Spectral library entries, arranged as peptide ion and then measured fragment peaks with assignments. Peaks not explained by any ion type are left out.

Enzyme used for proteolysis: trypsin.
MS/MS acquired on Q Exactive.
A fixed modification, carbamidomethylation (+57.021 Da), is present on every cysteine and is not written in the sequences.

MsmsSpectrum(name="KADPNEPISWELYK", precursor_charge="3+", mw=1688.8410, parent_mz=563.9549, mz=np.array([129.103, 130.087, 136.076, 147.113, 159.092, 173.129, 182.129, 183.149, 200.139, 201.124, 211.144, 212.103, 243.134, 246.124, 274.119, 297.156, 298.140, 298.176, 310.176, 315.166, 316.129, 341.146, 403.161, 412.219, 423.260, 456.173, 509.236, 516.246, 526.263, 534.293, 552.304, 613.299, 627.309, 637.294, 638.278, 655.305, 738.384, 825.415, 865.441, 938.499, 1035.554]), intensity=np.array([44, 19, 37, 34, 29, 8, 5, 53, 7, 6, 10, 19, 9, 17, 37, 7, 6, 8, 38, 58, 11, 24, 39, 11, 21, 9, 12, 15, 27, 7, 17, 5, 8, 8, 14, 100, 16, 73, 5, 14, 19]), label=["y1-H2O", "y1-NH3", "imm(Y)", "y1", "imm(W)", "int(IS-CO)", "b2-H2O", "int(PI-CO)", "b2", "int(IS)", "int(PI)", "int(PN)", "int(EL)", "int(SW-CO)", "int(SW)", "b3-H2O", "b3-NH3", "int(PIS)", "y2", "b3", "int(WE)", "int(PNE)", "int(SWE)", "b4", "y3", "int(DPNE)", "b5-NH3", "int(ISWE)", "b5", "y4-H2O", "y4", "int(PISWE)", "a6", "b6-H2O", "b6-NH3", "b6", "y5", "y6", "b8", "y7", "y8"])
Match confidence: high, 99%